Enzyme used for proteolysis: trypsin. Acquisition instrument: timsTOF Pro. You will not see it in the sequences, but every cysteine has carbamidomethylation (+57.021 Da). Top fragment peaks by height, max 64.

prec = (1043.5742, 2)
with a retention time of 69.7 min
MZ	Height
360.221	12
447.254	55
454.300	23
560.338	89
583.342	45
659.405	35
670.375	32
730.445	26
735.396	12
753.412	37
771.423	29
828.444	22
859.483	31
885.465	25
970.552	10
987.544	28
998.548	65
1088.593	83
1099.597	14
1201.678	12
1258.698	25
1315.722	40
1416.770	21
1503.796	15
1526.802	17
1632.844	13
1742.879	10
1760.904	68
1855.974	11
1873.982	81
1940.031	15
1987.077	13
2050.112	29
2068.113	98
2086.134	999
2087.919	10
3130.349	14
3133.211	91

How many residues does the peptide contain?
20 residues.

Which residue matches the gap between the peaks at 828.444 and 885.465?
Taking the difference yields 57.021, in agreement with glycine (G), residue mass 57.021.

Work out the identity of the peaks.
360.221 = y3, 447.254 = y4, 454.300 = b4, 560.338 = y5, 583.342 = b5, 659.405 = y6, 670.375 = b6, 730.445 = y7, 753.412 = b7-H2O, 771.423 = b7, 828.444 = b8, 859.483 = y8, 885.465 = b9, 970.552 = a10, 987.544 = y9, 998.548 = b10, 1088.593 = y10, 1099.597 = b11, 1201.678 = y11, 1258.698 = y12, 1315.722 = y13, 1416.770 = y14, 1503.796 = y15, 1526.802 = b15, 1632.844 = y16, 1742.879 = y17-H2O, 1760.904 = y17, 1855.974 = y18-H2O, 1873.982 = y18, 1940.031 = b19, 1987.077 = y19, 2086.134 = prec

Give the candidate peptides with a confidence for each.
VLLQESTGGITQEAVLSNVK
Estimated probability: 0.99
Could also be: none in contention

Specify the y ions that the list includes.
y3, y4, y5, y6, y7, y8, y9, y10, y11, y12, y13, y14, y15, y16, y17, y18 and y19.

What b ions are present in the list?
b4, b5, b6, b7, b8, b9, b10, b11, b15 and b19.